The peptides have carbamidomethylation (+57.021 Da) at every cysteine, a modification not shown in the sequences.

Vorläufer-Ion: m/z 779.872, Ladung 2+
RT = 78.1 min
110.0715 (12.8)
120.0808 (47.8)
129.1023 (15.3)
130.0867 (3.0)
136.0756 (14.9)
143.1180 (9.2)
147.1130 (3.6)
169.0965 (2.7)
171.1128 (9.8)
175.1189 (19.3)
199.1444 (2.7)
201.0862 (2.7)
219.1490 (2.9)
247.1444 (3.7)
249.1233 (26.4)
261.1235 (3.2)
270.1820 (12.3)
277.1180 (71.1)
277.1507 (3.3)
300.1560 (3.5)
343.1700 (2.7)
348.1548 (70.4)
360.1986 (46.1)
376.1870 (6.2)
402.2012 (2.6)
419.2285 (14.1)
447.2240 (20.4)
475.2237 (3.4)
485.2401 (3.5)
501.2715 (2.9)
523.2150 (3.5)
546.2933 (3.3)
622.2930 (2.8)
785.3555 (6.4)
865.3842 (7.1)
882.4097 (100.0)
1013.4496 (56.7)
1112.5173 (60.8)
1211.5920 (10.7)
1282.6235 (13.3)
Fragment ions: {"175.12": "y1 +R", "360.20": "y3 +QG", "475.22": "y4 +D", "622.29": "y5 +F", "785.36": "y6 +Y", "882.41": "y7 +P", "1013.45": "y8 +M", "1112.52": "y9 +V", "1211.59": "y10 +V", "1282.62": "y11 +A", "277.12": "b2 +FE", "348.15": "b3 +A", "447.22": "b4 +V", "546.29": "b5 +V", "343.17": "y3-NH3", "865.38": "y7-NH3", "249.12": "a2", "419.23": "a4", "143.12": "int. AV-CO", "171.11": "int. AV", "199.14": "int. VV", "201.09": "int. EA", "261.12": "int. PY", "270.18": "int. AVV", "300.16": "int. EAV", "523.22": "int. PYFD", "120.08": "F immonium", "136.08": "Y immonium"}
Peptide candidates:
1. FEAVVMPYFDQGR, probability 99%
Mods: none
Formula: C72H103N17O20S
Calculated monoisotopic mass: 1557.7286 Da
Intensity explained: 91%
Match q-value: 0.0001
Protein match: VWFD domain-containing protein (DPMN_057009, A0A9D4HU52)
Location: 2770-2782
Protein's organism: Dreissena polymorpha
Stretches of unproven order: F1-E2, Q11-G12

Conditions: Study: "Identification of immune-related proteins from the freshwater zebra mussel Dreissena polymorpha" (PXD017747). The sample derives from Dreissena polymorpha. Cleaved with trypsin. Instrument | Q Exactive HF.